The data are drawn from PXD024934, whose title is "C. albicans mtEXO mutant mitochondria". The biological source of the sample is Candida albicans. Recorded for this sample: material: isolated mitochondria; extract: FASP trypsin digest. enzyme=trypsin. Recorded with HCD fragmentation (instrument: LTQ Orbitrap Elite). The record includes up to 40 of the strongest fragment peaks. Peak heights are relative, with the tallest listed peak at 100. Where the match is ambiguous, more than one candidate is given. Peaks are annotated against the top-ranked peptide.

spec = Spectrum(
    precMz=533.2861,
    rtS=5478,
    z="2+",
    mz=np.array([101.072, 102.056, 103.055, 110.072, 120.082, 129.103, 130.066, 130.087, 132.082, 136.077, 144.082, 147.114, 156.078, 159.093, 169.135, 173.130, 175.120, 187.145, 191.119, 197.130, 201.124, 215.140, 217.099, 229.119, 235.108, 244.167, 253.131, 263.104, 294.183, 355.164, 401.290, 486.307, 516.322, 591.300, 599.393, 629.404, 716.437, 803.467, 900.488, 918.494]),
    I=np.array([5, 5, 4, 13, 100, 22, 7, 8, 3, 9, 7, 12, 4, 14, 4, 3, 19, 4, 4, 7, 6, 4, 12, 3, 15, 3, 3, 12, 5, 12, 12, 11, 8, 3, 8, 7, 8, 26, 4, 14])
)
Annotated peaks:
120.082 → F immonium
803.467 → y7
175.120 → y1
235.108 → a2
918.494 → y8
263.104 → b2
401.290 → y3
716.437 → y6
516.322 → y4
629.404 → y5
201.124 → SL internal
900.488 → y8-H2O
173.130 → SL-CO internal
229.119 → LD internal
Likeliest peptide: FDSSLDLIR [0.99]
Mods: none
Formula: C47H76N12O16
Theoretical neutral mass: 1064.5502 Da
Matched intensity: 55%
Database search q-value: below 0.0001
Source protein: F-actin-capping protein subunit beta (CAALFM_C401950WA, Q5AMP9)
Residues: 4-12
Species: Candida albicans
Order not fixed by the main ion series: none